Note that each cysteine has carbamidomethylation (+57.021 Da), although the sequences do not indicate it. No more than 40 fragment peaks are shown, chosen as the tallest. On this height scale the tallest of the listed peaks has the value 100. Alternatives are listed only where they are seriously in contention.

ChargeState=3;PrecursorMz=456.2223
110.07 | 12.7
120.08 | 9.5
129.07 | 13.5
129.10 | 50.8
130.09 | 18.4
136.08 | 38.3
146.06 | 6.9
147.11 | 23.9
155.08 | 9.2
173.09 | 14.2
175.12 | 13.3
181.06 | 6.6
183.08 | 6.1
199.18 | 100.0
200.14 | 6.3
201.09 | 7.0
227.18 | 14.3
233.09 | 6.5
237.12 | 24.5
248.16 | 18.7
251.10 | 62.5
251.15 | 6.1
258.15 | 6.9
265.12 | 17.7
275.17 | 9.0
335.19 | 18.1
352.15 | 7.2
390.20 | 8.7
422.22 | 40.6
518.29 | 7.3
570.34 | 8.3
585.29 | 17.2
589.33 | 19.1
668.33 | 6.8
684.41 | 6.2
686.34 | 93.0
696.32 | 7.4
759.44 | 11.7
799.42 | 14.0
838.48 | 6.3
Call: DYEAEGIAKDGAK [high, 99%]
Modifications: none
Precursor mass error: +2.8 ppm
Intensity explained: 35%
Backbone bonds with an ion: 6 of 12
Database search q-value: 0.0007
Protein: Methylcrotonoyl-CoA carboxylase beta chain, mitochondrial (Mccc2, Q3ULD5)
Protein positions: 412-424
Organism: Mus musculus
Neutral mass: 1365.645 Da
Labelled peaks: y1 at 147.11, y3 at 275.17, y4 at 390.20, y5 at 518.29, y6 at 589.33, y8 at 759.44, y1-H2O at 129.10, y1-NH3 at 130.09, y2-H2O at 200.14, y3-NH3 at 258.15, y7-H2O at 684.41, a2 at 251.10, imm. Y at 136.08

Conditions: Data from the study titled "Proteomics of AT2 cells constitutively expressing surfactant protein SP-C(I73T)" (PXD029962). Taxon: Mus musculus. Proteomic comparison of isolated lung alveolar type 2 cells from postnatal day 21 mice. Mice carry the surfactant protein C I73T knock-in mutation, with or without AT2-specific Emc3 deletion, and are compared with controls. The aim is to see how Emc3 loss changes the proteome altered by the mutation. Experimental condition: strain: C57BL/6J; material: isolated lung alveolar type 2 cells; genotype: Sftpc I73T knock-in with Emc3 deletion in AT2 cells (I73T/CreERT;Emc3 flox/flox). Digestion enzyme: trypsin. Recorded with HCD fragmentation (instrument: Q Exactive HF).